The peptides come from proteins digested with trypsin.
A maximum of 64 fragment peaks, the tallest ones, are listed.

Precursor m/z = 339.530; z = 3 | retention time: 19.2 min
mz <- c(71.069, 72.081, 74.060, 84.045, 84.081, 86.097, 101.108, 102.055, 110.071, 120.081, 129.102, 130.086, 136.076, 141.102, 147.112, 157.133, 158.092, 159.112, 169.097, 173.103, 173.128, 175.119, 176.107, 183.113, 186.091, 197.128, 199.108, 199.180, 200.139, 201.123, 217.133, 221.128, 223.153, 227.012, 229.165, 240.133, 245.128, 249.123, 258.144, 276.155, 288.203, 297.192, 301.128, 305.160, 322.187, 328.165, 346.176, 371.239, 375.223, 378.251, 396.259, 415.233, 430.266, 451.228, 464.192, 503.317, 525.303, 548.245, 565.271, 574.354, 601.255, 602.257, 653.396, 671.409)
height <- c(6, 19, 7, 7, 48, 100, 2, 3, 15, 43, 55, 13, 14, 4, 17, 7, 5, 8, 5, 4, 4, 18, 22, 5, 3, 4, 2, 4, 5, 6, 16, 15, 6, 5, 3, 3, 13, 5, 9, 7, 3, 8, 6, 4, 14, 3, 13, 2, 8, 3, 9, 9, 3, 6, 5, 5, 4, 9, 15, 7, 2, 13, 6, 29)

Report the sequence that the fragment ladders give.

The precursor appears at m/z 339.530 with charge 3+; its neutral mass is 1015.568 Da.

For the y series, read from the C-terminus and start from water plus a proton (19.018):
y1 147.112: +128.094 = K
y2 276.155: +129.043 = E
y3 375.223: +99.068 = V
y4 503.317: +128.094 = K
y5 574.354: +71.037 = A
y6 671.409: +97.055 = P
Remainder from the last y ion to MH+: 345.17 = an unassigned stretch

b fragments, read from the N-terminus, starting with one proton (1.007):
b2 245.128: +244.121 = possibly F + P, or L/I + M
b3 346.176: +101.048 = T

Reading, N- to C-terminus: [244.121 Da]TPAKVEK (unresolved stretches are given as masses).

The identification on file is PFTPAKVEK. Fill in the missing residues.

244.121: PF, 244.121 by calculation
The whole peptide comes to 1015.570 Da, against 1015.568 measured.

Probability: 99%
Ions assigned: 129.102 = y1-H2O, 84.081 = immonium K-NH3, 120.081 = immonium F, 671.409 = y6, 72.081 = immonium V, 147.112 = y1, 217.133 = a2, 346.176 = b3, 130.086 = y1-NH3, 245.128 = b2, 258.144 = y2-H2O, 396.259 = int PAKV, 375.223 = y3, 297.192 = int PAK, 276.155 = y2, 74.060 = y1^2, 574.354 = y5, 84.045 = immonium E-H2O, 653.396 = y6-H2O, 503.317 = y4, 525.303 = int PAKVE, 102.055 = immonium E, 328.165 = b3-H2O, 101.108 = immonium K